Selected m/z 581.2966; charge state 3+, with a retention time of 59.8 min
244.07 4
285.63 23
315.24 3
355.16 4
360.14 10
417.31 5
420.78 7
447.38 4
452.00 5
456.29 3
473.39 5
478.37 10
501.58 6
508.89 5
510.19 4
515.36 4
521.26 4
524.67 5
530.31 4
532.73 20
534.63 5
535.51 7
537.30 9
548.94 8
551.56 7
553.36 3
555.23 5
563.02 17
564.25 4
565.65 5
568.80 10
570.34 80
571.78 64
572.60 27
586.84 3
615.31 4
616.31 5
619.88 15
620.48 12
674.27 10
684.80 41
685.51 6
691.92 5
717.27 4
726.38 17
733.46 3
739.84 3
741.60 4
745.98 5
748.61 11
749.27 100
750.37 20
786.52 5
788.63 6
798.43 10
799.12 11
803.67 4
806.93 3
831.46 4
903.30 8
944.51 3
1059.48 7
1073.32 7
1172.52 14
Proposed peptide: GIPMM[Oxidation]NQDIGVPLGQR - possible, 55%; alternatively GIPM[Oxidation]MNQDIGVPLGQR - possible, 40%
Localization is not certain.
Measured neutral mass: 1740.868 Da
Interpreted peaks for the leading candidate: y3+ at 360.14, y4+ at 473.39, y5+ at 570.34, y5++ at 285.63, y7+ at 726.38, y14++ at 786.52, b8+ at 903.30, b9++ at 508.89, b10++ at 537.30, b11+ at 1172.52, b11++ at 586.84, b13++ at 691.92, y10-H2O++ at 532.73

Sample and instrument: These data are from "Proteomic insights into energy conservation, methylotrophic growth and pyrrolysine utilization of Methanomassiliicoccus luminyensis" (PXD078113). Material from Methanomassiliicoccus luminyensis B10 was analysed. Sample conditions: strain: B10 (DSM 25720); material: cell pellet; medium: Mpt1 medium with 16.7 mM trimethylamine; setting: anoxic batch culture, H2/CO2 80:20, 37 °C, dark; time: early exponential growth phase; extract: whole-cell protein, SDS-PAGE in-gel digest. Proteolysis was carried out with trypsin. The measurements used LTQ Orbitrap as the mass spectrometer and CID for fragmentation. Fragment m/z values are accurate only to about 0.5.